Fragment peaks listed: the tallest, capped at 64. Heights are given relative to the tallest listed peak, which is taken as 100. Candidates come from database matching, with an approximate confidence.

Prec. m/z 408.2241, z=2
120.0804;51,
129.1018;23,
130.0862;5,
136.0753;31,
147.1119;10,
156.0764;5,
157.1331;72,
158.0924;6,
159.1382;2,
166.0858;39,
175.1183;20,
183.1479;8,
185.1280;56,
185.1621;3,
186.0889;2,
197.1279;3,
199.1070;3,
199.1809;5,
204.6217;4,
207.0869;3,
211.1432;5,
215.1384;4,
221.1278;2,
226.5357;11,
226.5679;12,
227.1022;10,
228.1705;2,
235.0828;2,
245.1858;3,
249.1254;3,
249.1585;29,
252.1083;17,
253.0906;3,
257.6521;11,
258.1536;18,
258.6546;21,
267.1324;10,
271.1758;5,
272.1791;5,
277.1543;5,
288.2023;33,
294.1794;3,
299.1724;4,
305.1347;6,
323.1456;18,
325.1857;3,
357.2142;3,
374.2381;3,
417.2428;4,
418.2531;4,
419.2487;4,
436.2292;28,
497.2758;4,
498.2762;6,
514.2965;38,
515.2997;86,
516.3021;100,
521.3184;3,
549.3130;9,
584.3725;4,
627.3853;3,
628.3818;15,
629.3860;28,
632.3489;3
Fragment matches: y1 = 166.0858 | y2 = 267.1324 | b2 = 252.1083 | b3 = 323.1456 | b4 = 436.2292 | b5 = 549.3130 | y2-H2O = 249.1254 | b2-NH3 = 235.0828 | b3-H2O = 305.1347 | b6-H2O = 632.3489 | a5 = 521.3184 | imm(F) = 120.0804
Top hit: HNAIITF (confidence 95%)
Modifications: none; Molecular formula: C38H58N10O10; Precursor mass error: -0.1 ppm; Cleavages seen: 5 of 6; Organism: Fervidobacterium pennivorans; Observed mass: 814.434 Da; Termini: one end was not made by the enzyme

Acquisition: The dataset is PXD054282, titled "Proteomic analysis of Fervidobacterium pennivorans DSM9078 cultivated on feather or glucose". Biological source: Fervidobacterium pennivorans DSM 9078. Sample details: strain: DSM 9078; genome: CP003260. Cleaved with trypsin. Instrument for these spectra: Orbitrap Exploris 480.